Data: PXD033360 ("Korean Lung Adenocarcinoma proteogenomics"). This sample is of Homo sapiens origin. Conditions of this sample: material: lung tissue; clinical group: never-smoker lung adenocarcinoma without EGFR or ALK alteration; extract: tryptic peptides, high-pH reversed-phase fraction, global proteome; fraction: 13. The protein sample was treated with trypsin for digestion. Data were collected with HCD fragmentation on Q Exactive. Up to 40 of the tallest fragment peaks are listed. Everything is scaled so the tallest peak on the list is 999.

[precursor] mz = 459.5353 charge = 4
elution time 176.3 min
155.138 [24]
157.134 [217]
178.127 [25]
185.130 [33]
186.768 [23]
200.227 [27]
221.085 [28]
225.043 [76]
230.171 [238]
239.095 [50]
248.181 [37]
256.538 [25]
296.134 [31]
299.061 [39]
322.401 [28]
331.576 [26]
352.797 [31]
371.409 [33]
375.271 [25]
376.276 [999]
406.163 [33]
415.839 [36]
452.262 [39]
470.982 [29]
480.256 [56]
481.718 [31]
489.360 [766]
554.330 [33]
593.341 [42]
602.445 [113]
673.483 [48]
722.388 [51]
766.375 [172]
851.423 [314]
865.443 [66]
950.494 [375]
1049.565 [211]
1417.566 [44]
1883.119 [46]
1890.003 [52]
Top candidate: ALTGHLEEVVLALLK[+229.1629] (confidence 0.99)
Modifications: a TMT 6/10/11-plex tag on K15
Calculated mass: 1834.1131 Da
Error: -0.5 ppm
Bonds covered: 11 of 14
Source protein: Annexin A1 (ANXA1, P04083)
Organism: Homo sapiens
Neutral mass: 1834.112 Da
Residues whose order the peaks leave open: A1-L2, T3-H5
Peak identities:
  157.134 a2
  185.130 b2
  230.171 intact tag
  296.134 TGH internal
  376.276 y1
  452.262 a5
  480.256 b5
  489.360 y2
  593.341 b6
  602.445 y3
  673.483 y4
  722.388 b7
  851.423 b8
  950.494 b9
  1049.565 b10